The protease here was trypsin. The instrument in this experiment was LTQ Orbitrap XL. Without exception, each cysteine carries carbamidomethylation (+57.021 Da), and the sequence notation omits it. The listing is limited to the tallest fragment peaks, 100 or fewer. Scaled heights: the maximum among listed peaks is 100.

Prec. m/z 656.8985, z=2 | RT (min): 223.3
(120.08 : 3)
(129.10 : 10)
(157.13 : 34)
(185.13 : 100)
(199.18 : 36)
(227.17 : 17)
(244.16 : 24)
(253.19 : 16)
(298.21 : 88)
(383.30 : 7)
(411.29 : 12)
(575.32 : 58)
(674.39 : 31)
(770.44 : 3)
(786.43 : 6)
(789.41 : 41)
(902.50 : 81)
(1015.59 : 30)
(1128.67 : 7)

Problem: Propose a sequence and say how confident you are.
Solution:
1. IALILDVPSMLK | very strong

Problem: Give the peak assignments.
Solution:
* 129.10 = y1-H2O+
* 157.13 = a2+
* 185.13 = b2+
* 199.18 = internal LI-CO
* 227.17 = internal LI
* 298.21 = b3+
* 383.30 = a4+
* 411.29 = b4+
* 575.32 = y5+
* 674.39 = y6+
* 789.41 = y7+
* 902.50 = y8+
* 1015.59 = y9+
* 1128.67 = y10+

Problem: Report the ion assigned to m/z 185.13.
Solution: It is b2+ at m/z 185.13: the first 2 residues (IA), charge 1+.

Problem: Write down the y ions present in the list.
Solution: y5, y6, y7, y8, y9 and y10.

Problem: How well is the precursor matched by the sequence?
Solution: Theoretical m/z 656.8991; mass error -0.9 ppm.

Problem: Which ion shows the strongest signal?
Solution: It is b2+ at m/z 185.13: the first 2 residues (IA), charge 1+.